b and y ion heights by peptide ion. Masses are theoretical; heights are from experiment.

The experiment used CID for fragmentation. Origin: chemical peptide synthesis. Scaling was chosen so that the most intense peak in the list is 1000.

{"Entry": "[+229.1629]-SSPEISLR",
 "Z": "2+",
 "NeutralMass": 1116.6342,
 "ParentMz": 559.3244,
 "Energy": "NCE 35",
 "ions": [[175.119,250,"y1"],[288.203,80,"y2"],[317.202,210,"b1"],[357.711,20,"y6++"],[375.235,70,"y3"],[401.227,30,"y7++"],[404.234,290,"b2"],[488.319,890,"y4"],[501.287,30,"b3"],[617.362,20,"y5"],[630.330,1000,"b4"],[714.414,330,"y6"],[743.414,420,"b5"],[801.446,220,"y7"],[830.446,410,"b6"],[943.530,340,"b7"]]}

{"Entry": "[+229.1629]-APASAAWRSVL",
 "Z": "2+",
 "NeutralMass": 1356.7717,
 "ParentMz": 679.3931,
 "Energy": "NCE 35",
 "ions": [[231.170,20,"y2"],[301.207,390,"b1"],[398.260,20,"b2"],[469.297,40,"b3"],[474.303,20,"y4"],[520.796,320,"b8++"],[529.293,40,"y10++"],[556.329,160,"b4"],[564.312,110,"b9++"],[613.846,140,"b10++"],[627.366,130,"b5"],[660.383,30,"y5"],[698.403,300,"b6"],[731.420,50,"y6"],[802.457,50,"y7"],[884.483,80,"b7"],[889.489,80,"y8"],[960.526,40,"y9"],[1040.584,30,"b8"],[1057.579,1000,"y10"]]}

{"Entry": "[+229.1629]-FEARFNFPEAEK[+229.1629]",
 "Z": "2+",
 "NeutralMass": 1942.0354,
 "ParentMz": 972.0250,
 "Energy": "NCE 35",
 "ions": [[376.276,560,"y1"],[377.239,140,"b1"],[475.263,20,"y6++"],[497.769,10,"b6++"],[505.318,200,"y2"],[506.281,290,"b2"],[571.303,20,"b7++"],[576.355,690,"y3"],[577.318,240,"b3"],[605.819,10,"y8++"],[619.830,20,"b8++"],[684.351,190,"b9++"],[705.398,100,"y4"],[719.388,880,"y10++"],[719.869,760,"b10++"],[733.419,240,"b4"],[784.391,460,"b11++"],[802.451,1000,"y5"],[880.488,90,"b5"],[949.519,640,"y6"],[994.531,210,"b6"],[1063.562,210,"y7"],[1141.599,470,"b7"],[1210.631,310,"y8"],[1238.652,40,"b8"],[1366.732,60,"y9"],[1367.695,670,"b9"],[1437.769,170,"y10"],[1438.732,240,"b10"],[1566.811,90,"y11"],[1567.774,610,"b11"]]}

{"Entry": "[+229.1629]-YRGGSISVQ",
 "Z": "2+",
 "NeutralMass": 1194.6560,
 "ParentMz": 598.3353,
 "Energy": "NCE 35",
 "ions": [[246.145,70,"y2"],[333.177,10,"y3"],[375.708,70,"b5++"],[393.234,30,"b1"],[432.250,90,"b6++"],[446.261,20,"y4"],[475.766,920,"b7++"],[525.301,1000,"b8++"],[533.293,40,"y5"],[549.335,60,"b2"],[647.336,10,"y7"],[663.378,20,"b4"],[750.410,40,"b5"],[803.437,40,"y8"],[863.494,170,"b6"],[950.526,390,"b7"],[1049.594,460,"b8"]]}

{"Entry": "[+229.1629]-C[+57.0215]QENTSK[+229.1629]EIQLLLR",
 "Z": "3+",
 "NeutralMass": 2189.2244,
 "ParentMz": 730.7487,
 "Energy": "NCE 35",
 "ions": [[288.203,34,"y2"],[390.201,153,"b1"],[401.287,34,"y3"],[514.371,85,"y4"],[518.259,68,"b2"],[621.411,119,"y8++"],[642.430,102,"y5"],[647.302,220,"b3"],[653.845,288,"b7++"],[664.927,203,"y9++"],[715.451,136,"y10++"],[718.366,796,"b8++"],[755.514,305,"y6"],[761.345,136,"b4"],[772.472,508,"y11++"],[774.908,153,"b9++"],[836.993,153,"y12++"],[838.938,949,"b10++"],[862.393,85,"b5"],[884.556,153,"y7"],[895.480,915,"b11++"],[901.023,186,"y13++"],[949.425,34,"b6"],[952.022,949,"b12++"],[1008.564,1000,"b13++"],[1241.814,17,"y8"],[1306.683,51,"b7"],[1328.846,17,"y9"]]}

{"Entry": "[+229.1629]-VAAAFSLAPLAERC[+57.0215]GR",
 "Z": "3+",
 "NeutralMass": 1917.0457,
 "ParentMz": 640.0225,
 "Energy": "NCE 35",
 "ions": [[232.140,21,"y2"],[274.640,417,"y4++"],[329.239,229,"b1"],[374.680,62,"y6++"],[392.171,146,"y3"],[400.276,208,"b2"],[431.222,21,"y7++"],[471.313,667,"b3"],[479.748,646,"y8++"],[515.267,208,"y9++"],[542.350,625,"b4"],[548.272,104,"y4"],[571.809,125,"y10++"],[615.325,208,"y11++"],[677.315,62,"y5"],[688.859,208,"y12++"],[689.418,479,"b5"],[724.377,292,"y13++"],[748.352,83,"y6"],[759.896,500,"y14++"],[763.948,167,"b13++"],[776.450,708,"b6"],[795.414,1000,"y15++"],[861.436,62,"y7"],[872.474,479,"b15++"],[889.534,188,"b7"],[958.489,312,"y8"],[960.572,500,"b8"],[1029.526,42,"y9"],[1370.788,104,"b12"]]}

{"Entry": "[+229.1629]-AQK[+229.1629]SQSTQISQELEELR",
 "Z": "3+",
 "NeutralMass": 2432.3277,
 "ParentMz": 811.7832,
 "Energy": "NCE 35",
 "ions": [[288.203,100,"y2"],[301.207,60,"b1"],[393.766,20,"b3++"],[394.711,10,"y6++"],[417.246,80,"y3"],[429.266,30,"b2"],[437.282,80,"b4++"],[501.311,130,"b5++"],[502.256,20,"y8++"],[544.827,130,"b6++"],[546.288,70,"y4"],[558.798,10,"y9++"],[595.351,150,"b7++"],[622.828,20,"y10++"],[659.372,1000,"y5"],[673.352,10,"y11++"],[715.922,500,"b9++"],[716.868,80,"y12++"],[759.438,280,"b10++"],[780.897,240,"y13++"],[786.524,70,"b3"],[788.415,100,"y6"],[823.467,80,"b11++"],[824.413,30,"y14++"],[873.556,70,"b4"],[887.989,350,"b12++"],[916.473,70,"y7"],[944.531,170,"b13++"],[1001.614,30,"b5"],[1003.505,550,"y8"],[1009.052,320,"b14++"],[1067.071,50,"y16++"],[1073.573,250,"b15++"],[1088.646,20,"b6"],[1116.589,230,"y9"],[1130.115,280,"b16++"],[1189.694,30,"b7"],[1244.648,60,"y10"],[1317.753,20,"b8"],[1345.696,70,"y11"],[1430.837,30,"b9"],[1432.728,70,"y12"],[1647.818,10,"y14"]]}

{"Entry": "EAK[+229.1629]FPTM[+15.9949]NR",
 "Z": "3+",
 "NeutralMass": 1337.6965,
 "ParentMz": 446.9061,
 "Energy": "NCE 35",
 "ions": [[175.119,90,"y1"],[201.087,20,"b2"],[279.676,30,"b3++"],[289.162,20,"y2"],[317.652,740,"y5++"],[353.210,190,"b4++"],[391.187,160,"y6++"],[401.737,70,"b5++"],[525.778,20,"b7++"],[537.245,110,"y4"],[558.345,230,"b3"],[569.816,110,"y7++"],[582.800,150,"b8++"],[605.334,30,"y8++"],[634.298,1000,"y5"],[705.413,120,"b4"],[781.366,20,"y6"]]}

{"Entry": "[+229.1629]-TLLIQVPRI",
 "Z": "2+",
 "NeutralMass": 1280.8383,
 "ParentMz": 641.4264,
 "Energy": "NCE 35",
 "ions": [[242.666,10,"y4++"],[288.203,20,"y2"],[331.218,360,"b1"],[385.256,300,"y3"],[444.302,500,"b2"],[484.324,180,"y4"],[557.386,850,"b3"],[575.879,400,"b8++"],[612.383,480,"y5"],[670.470,520,"b4"],[725.467,640,"y6"],[798.529,990,"b5"],[838.551,620,"y7"],[897.597,1000,"b6"],[951.635,550,"y8"],[994.650,20,"b7"]]}

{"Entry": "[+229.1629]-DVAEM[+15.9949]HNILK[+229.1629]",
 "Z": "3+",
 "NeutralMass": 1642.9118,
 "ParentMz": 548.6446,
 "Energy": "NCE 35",
 "ions": [[345.197,23,"b1"],[427.276,45,"y5++"],[444.266,23,"b2"],[464.723,57,"b6++"],[500.794,182,"y6++"],[521.745,1000,"b7++"],[578.287,341,"b8++"],[602.444,318,"y3"],[634.829,80,"b9++"],[644.345,250,"b4"],[650.368,11,"y9++"],[716.487,239,"y4"],[791.381,136,"b5"],[853.546,11,"y5"],[928.440,11,"b6"]]}

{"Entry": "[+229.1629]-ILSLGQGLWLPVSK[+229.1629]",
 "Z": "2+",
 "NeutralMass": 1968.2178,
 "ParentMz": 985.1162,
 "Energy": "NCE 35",
 "ions": [[343.254,100,"b1"],[376.276,70,"y1"],[456.338,120,"b2"],[463.308,180,"y2"],[543.370,180,"b3"],[562.376,20,"y3"],[628.882,30,"y9++"],[656.454,170,"b4"],[657.393,20,"y10++"],[659.429,1000,"y4"],[713.476,100,"b5"],[772.513,290,"y5"],[813.993,60,"y13++"],[841.534,220,"b6"],[898.556,140,"b7"],[958.592,240,"y6"],[1011.640,250,"b8"],[1071.676,50,"y7"],[1128.698,200,"y8"],[1197.719,370,"b9"],[1256.756,60,"y9"],[1310.803,630,"b10"],[1313.778,240,"y10"],[1407.856,10,"b11"],[1426.862,80,"y11"],[1506.925,80,"b12"],[1513.894,130,"y12"],[1593.957,40,"b13"],[1626.978,130,"y13"]]}

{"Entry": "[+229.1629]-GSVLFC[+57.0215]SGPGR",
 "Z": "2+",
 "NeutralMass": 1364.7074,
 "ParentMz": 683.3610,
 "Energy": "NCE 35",
 "ions": [[232.140,10,"y2"],[287.192,130,"b1"],[329.193,310,"y3"],[374.224,320,"b2"],[386.215,140,"y4"],[447.219,20,"y8++"],[473.292,1000,"b3"],[540.269,20,"y10++"],[586.376,890,"b4"],[633.277,390,"y6"],[733.445,620,"b5"],[780.346,590,"y7"],[893.475,1000,"b6"],[980.507,320,"b7"],[992.498,250,"y9"],[1037.529,990,"b8"],[1079.530,210,"y10"],[1134.582,20,"b9"],[1191.603,220,"b10"]]}

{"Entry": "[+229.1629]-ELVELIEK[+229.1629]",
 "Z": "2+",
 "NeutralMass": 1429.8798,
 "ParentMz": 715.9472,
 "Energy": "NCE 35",
 "ions": [[359.213,700,"b1"],[376.276,720,"y1"],[472.297,840,"b2"],[505.318,780,"y2"],[571.365,840,"b3"],[618.402,710,"y3"],[700.408,1000,"b4"],[731.486,710,"y4"],[813.492,820,"b5"],[860.529,920,"y5"],[926.576,530,"b6"],[959.597,600,"y6"],[1055.619,460,"b7"],[1072.682,510,"y7"]]}

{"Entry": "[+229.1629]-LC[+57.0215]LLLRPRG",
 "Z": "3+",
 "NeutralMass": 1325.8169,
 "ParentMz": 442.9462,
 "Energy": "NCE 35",
 "ions": [[232.140,20,"y2"],[243.151,41,"y4++"],[299.693,82,"y5++"],[329.193,571,"y3"],[343.254,224,"b1"],[356.235,41,"y6++"],[412.777,449,"y7++"],[485.294,245,"y4"],[492.792,286,"y8++"],[499.823,184,"b6++"],[503.285,755,"b2"],[548.349,82,"b7++"],[598.378,82,"y5"],[616.369,1000,"b3"],[729.453,347,"b4"],[842.537,41,"b5"]]}